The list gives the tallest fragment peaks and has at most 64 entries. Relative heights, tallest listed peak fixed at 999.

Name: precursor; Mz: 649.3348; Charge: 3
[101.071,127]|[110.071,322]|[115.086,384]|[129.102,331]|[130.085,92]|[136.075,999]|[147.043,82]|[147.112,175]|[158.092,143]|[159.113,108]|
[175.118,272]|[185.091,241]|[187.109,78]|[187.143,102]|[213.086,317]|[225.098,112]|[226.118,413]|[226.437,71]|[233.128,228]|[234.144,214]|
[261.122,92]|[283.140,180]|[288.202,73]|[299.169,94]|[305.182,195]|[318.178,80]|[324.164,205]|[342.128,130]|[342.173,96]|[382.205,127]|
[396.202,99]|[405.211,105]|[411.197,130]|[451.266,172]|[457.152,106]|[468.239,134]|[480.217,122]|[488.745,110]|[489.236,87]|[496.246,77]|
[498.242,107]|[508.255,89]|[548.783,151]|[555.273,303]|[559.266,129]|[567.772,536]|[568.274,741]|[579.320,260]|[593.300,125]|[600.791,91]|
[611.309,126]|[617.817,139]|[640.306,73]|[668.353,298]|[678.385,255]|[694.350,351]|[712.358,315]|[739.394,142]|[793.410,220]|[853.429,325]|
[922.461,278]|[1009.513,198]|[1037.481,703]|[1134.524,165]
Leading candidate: SVHSSLTPQGVNAISYASK, probability 99%
Modified residues: none; Elemental formula: C84H136N24O29; Theoretical neutral mass: 1944.9905 Da; Backbone bonds with an ion: 15 of 18; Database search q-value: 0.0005; Precursor neutral mass: 1944.983 Da; Stretches of unproven order: S1-V2, S5-L6, G10-V11
Fragment assignments: y1 at 147.11, y2 at 234.14, y3 at 305.18, y4 at 468.24, y5 at 555.27, y6 at 668.35, y7 at 739.39, y8 at 853.43, y10 at 1009.51, y12²⁺ at 617.82, b2 at 187.11, b3 at 324.16, b4 at 411.20, b6 at 611.31, b7 at 712.36, b8²⁺ at 405.21, y1-H2O at 129.10, y1-NH3 at 130.09, b5-H2O at 480.22, b6-H2O at 593.30, b7-H2O at 694.35, b8-H2O²⁺ at 396.20, b10-H2O²⁺ at 488.75, b10-NH3²⁺ at 489.24, a2 at 159.11, internal HS at 225.10, internal PQ at 226.12, internal PQG at 283.14, internal NAI at 299.17, internal GVNA at 342.17, internal PQGV at 382.21, internal PQGVN at 496.25, imm(Q) at 101.07, imm(H) at 110.07, imm(Y) at 136.08
Probable co-eluting peptide: YPDEDVQYIR, charge 2, m/z 649.30; its peaks: y1 at 175.12, b2 at 261.12, y2 at 288.20, y3 at 451.27, y4 at 579.32, y5 at 678.39, y6 at 793.41, y7 at 922.46, y8 at 1037.48

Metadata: Protease used: trypsin. Mass spectrometer: Q Exactive. Fragmentation method: HCD.